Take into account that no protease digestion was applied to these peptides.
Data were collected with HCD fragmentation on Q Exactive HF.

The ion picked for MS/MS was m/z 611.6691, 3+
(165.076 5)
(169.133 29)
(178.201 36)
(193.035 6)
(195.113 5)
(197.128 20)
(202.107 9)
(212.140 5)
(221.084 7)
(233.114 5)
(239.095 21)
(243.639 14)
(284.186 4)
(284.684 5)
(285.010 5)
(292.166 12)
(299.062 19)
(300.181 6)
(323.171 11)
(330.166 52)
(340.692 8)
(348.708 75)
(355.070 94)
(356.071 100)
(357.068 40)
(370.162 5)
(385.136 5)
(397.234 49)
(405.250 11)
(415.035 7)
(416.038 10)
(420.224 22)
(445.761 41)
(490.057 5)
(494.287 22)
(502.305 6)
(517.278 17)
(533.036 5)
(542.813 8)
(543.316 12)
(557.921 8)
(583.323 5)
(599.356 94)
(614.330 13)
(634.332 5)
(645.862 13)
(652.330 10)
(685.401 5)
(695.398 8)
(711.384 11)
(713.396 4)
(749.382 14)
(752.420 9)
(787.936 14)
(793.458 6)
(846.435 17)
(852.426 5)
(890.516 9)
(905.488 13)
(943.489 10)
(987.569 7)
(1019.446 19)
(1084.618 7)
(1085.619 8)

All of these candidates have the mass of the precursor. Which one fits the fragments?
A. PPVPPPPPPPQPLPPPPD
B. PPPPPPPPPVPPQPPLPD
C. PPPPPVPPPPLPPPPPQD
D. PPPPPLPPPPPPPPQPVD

PPPPPLPPPPPPPPQPVD, labeled D.

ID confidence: 99%
Fragment annotation: 233.114 [y2 +VD], 330.166 [y3 +P], 652.330 [y6 +PPQ], 749.382 [y7 +P], 846.435 [y8 +P], 943.489 [y9 +P], 195.113 [b2 +PP], 292.166 [b3 +P], 599.356 [b6 +PPL], 793.458 [b8 +PP], 890.516 [b9 +P], 987.569 [b10 +P], 1084.618 [b11 +P], 323.171 [int(PPQ)], 405.250 [int(PPPL)], 420.224 [int(PPPQ)], 502.305 [int(PPPPL)], 517.278 [int(PPPPQ)], 583.323 [int(PPPPPP)], 614.330 [int(PPPPPQ)], 1085.619 [b11 13C]